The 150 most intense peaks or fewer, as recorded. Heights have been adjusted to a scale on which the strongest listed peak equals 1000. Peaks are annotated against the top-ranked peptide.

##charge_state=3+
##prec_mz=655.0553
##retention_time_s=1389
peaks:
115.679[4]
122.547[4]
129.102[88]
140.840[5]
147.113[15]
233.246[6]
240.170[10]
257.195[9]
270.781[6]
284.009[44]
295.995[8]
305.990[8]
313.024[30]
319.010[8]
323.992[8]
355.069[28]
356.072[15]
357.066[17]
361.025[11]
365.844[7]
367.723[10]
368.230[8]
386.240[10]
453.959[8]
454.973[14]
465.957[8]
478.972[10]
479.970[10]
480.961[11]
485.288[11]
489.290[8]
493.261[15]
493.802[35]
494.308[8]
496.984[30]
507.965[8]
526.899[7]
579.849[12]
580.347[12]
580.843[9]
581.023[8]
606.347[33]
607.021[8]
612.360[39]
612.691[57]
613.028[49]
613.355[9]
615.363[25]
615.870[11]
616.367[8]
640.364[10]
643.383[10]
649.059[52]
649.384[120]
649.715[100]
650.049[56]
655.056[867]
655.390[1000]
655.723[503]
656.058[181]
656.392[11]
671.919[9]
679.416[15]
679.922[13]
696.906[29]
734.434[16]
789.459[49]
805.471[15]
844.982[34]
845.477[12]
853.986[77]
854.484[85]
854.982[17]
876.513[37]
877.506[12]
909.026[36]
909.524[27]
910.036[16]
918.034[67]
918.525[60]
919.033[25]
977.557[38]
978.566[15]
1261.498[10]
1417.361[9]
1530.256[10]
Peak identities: 147.113 y(1), 493.261 y(5), 606.347 y(6), 734.434 y(7), 367.723 y(7)++, 805.471 y(8), 876.513 y(9), 977.557 y(10), 489.290 y(10)++, 640.364 y(13)++, 696.906 y(14)++, 789.459 y(16)++, 853.986 y(17)++, 918.034 y(18)++, 612.360 y(18)+++, 257.195 b(2), 129.102 b(2)++, 386.240 b(3), 493.802 b(9)++, 579.849 b(11)++, 615.363 b(12)++, 679.416 b(13)++, 909.026 b(18)++, 844.982 y(17)-H2O++, 240.170 b(2)-NH3, 368.230 b(3)-H2O, 485.288 b(9)-NH3++, 649.059 prec-H2O+++, 649.384 prec-NH3+++, 655.056 prec+++, 494.308 b(9)++ M+1, 580.347 b(11)++ M+1, 612.691 y(18)+++ M+1, 613.028 y(18)+++ M+2, 615.870 b(12)++ M+1, 616.367 b(12)++ M+2, 649.715 prec-NH3+++ M+1, 650.049 prec-NH3+++ M+2, 655.390 prec+++ M+1, 655.723 prec+++ M+2, 656.058 prec+++ M+3, 679.922 b(13)++ M+1, 845.477 y(17)-H2O++ M+1, 854.484 y(17)++ M+1, 854.982 y(17)++ M+2, 909.524 b(18)++ M+1, 978.566 y(10) M+1
Peptide: KKEGKISSKTAAKLSTSAK 99%
PTMs: none
Theoretical neutral mass: 1962.1473 Da
Error: -1.7 ppm
Cleavages seen: 12 of 18
Protein: Ubiquitin-conjugating enzyme E2 E2 (UBE2E2, Q96LR5)
Protein's organism: Homo sapiens
Measured neutral mass: 1962.144 Da
Order not shown by the fragments: G4-K5, S7-K9, S15-A18

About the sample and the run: Sample: Homo sapiens. Peptides were generated by digestion with trypsin. Fragmentation: HCD.